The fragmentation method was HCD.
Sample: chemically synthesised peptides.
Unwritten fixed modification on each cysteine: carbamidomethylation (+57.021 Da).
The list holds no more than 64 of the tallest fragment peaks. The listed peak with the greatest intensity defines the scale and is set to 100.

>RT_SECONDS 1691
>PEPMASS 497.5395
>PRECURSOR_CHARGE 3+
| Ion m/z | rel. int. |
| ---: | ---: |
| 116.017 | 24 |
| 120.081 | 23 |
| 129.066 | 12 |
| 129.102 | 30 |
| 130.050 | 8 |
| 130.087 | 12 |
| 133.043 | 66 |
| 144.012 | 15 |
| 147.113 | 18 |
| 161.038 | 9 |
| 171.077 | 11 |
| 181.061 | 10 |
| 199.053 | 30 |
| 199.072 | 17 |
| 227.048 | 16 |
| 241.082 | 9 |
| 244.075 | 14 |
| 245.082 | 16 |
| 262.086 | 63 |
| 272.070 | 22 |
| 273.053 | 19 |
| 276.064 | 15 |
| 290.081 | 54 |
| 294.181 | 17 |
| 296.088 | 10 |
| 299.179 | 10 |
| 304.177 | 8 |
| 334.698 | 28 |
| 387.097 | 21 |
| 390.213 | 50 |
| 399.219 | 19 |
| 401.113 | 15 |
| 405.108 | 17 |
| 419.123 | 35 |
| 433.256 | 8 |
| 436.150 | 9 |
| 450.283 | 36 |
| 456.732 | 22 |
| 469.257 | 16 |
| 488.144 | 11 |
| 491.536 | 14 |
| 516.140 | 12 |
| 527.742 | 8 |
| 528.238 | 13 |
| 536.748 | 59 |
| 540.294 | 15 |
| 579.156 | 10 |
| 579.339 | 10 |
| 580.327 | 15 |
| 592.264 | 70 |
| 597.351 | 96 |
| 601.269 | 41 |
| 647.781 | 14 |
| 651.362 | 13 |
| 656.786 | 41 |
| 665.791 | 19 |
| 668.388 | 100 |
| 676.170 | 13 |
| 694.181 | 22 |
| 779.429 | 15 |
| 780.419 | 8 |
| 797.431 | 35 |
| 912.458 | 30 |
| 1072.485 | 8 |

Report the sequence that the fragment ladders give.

The precursor at m/z 497.5395 with charge 3+ has a neutral mass of 1489.597 Da.

Series: y; read from: C-terminus; start: water plus a proton (19.018):
y1 147.113: +128.095 = K
y2 294.181: +147.068 = F
y3 450.283: +156.102 = R
y4 597.351: +147.068 = F
y5 668.388: +71.037 = A
y6 797.431: +129.043 = E
y7 912.458: +115.027 = D
y8 1072.485: +160.027 = C(+57.02)
Delta (MH+ - last y): 418.12 = a gap of unknown composition

b series, read from the N-terminus, starting from a proton (1.007):
b2 290.081: +289.074 = a mass that would fit C(+57.02) + E
b3 419.123: +129.042 = E
b4 579.156: +160.033 = C(+57.02)
b5 694.181: +115.025 = D

So far the sequence reads <289.074>ECDEAFRFK, with masses in place of the unread parts.

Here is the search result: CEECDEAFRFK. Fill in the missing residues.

Gap 289.074 -> C(+57.02)E (289.073)
Total: 1489.597 Da calculated, 1489.597 Da from the precursor.

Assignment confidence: secure
Identified fragments:
| m/z | ion |
|---|---|
| 147.113 | y1 |
| 294.181 | y2 |
| 450.283 | y3 |
| 597.351 | y4 |
| 299.179 | y4++ |
| 668.388 | y5 |
| 334.698 | y5++ |
| 797.431 | y6 |
| 399.219 | y6++ |
| 912.458 | y7 |
| 456.732 | y7++ |
| 1072.485 | y8 |
| 536.748 | y8++ |
| 601.269 | y9++ |
| 665.791 | y10++ |
| 290.081 | b2 |
| 419.123 | b3 |
| 579.156 | b4 |
| 694.181 | b5 |
| 129.102 | y1-H2O |
| 130.087 | y1-NH3 |
| 433.256 | y3-NH3 |
| 579.339 | y4-H2O |
| 580.327 | y4-NH3 |
| 651.362 | y5-NH3 |
| 390.213 | y6-H2O++ |
| 527.742 | y8-H2O++ |
| 528.238 | y8-NH3++ |
| 592.264 | y9-H2O++ |
| 656.786 | y10-H2O++ |
| 272.070 | b2-H2O |
| 401.113 | b3-H2O |
| 676.170 | b5-H2O |
| 133.043 | a1 |
| 262.086 | a2 |
| 491.536 | parent-H2O+++ |
| 276.064 | int(CD) |
| 304.177 | int(FR) |
| 387.097 | int(ECD-H2O) |
| 405.108 | int(ECD) |
| 120.081 | Imm-F |